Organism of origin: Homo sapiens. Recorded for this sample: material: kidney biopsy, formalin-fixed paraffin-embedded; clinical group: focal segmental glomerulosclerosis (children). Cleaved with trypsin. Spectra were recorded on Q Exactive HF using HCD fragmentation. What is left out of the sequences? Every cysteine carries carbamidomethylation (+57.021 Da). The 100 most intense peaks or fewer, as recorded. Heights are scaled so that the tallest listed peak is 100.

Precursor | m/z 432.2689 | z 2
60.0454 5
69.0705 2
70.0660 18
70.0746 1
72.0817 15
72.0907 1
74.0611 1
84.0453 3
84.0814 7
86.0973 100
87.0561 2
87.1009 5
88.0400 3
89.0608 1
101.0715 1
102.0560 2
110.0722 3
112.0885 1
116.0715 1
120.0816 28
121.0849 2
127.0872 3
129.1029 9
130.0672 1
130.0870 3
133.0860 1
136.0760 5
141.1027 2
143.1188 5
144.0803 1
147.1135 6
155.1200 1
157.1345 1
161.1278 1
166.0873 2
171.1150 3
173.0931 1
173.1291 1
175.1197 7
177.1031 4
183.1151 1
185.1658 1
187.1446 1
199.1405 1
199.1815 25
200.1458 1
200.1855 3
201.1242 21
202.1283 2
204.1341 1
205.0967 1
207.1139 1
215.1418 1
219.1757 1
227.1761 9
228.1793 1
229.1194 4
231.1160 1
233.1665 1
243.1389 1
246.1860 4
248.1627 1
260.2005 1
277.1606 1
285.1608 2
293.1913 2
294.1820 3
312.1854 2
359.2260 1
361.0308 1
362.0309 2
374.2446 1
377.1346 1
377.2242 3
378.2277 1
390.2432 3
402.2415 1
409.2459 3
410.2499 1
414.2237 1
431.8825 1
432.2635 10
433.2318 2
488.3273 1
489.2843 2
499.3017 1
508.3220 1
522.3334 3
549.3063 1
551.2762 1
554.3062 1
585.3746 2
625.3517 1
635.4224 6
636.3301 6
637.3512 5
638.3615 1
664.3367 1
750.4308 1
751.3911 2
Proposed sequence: DIILYVK
Estimated confidence: 0.98
PTMs: none; Error: +7.9 ppm
Identified fragments: imm. V = 72.0817 | imm. K-NH3 = 84.0814 | imm. L/I = 86.0973 | imm. L/I 13C = 87.1009 | a1+ = 88.0400 | y1-H2O+ = 129.1029 | y1-NH3+ = 130.0870 | imm. Y = 136.0760 | y1+ = 147.1135 | internal II-CO = 199.1815 | internal II-CO 13C = 200.1855 | a2+ = 201.1242 | a2+ 13C = 202.1283 | internal II = 227.1761 | internal II 13C = 228.1793 | b2+ = 229.1194 | y2+ = 246.1860 | internal ILY = 390.2432 | y3+ = 409.2459 | y3+ 13C = 410.2499 | y4+ = 522.3334 | y5+ = 635.4224